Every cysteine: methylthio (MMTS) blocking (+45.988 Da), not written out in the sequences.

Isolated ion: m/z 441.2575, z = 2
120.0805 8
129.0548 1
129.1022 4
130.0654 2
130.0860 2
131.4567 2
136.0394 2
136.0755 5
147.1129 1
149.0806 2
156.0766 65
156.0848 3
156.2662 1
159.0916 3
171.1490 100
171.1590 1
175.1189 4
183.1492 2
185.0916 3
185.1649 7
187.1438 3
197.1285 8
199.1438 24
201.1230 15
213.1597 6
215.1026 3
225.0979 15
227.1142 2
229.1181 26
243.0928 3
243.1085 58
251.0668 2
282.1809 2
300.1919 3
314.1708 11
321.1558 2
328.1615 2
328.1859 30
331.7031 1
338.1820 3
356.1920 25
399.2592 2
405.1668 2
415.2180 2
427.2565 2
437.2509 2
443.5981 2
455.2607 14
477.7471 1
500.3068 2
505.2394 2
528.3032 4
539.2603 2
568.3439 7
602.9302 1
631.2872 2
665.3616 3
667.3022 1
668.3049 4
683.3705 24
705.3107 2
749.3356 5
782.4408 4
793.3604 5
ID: VVDIVLSH (prob. 99%)
Modifications: none | Elemental formula: C40H68N10O12 | Monoisotopic mass: 880.5018 Da | Mass error: -1.6 ppm | Intensity explained: 81% | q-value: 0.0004 | Protein: Uncharacterized protein (AXG93_399s1250, A0A176WL04) | Location: 939-946 | Measured neutral mass: 880.500 Da
Ion assignments:
156.0766,y1
243.1085,y2
356.1920,y3
455.2607,y4
568.3439,y5
683.3705,y6
782.4408,y7
199.1438,b2
314.1708,b3
427.2565,b4
225.0979,y2-18
338.1820,y3-18
437.2509,y4-18
665.3616,y6-18
171.1490,a2
399.2592,a4
185.1649,IV-28 internal
201.1230,LS internal
213.1597,IV internal
215.1026,VD internal
229.1181,DI internal
282.1809,VLS-18 internal
300.1919,VLS internal
328.1859,VDI internal

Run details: Taxon: Marchantia polymorpha. Proteins were proteolysed with trypsin. The instrument in this experiment was Orbitrap Exploris 480; ions were fragmented by HCD.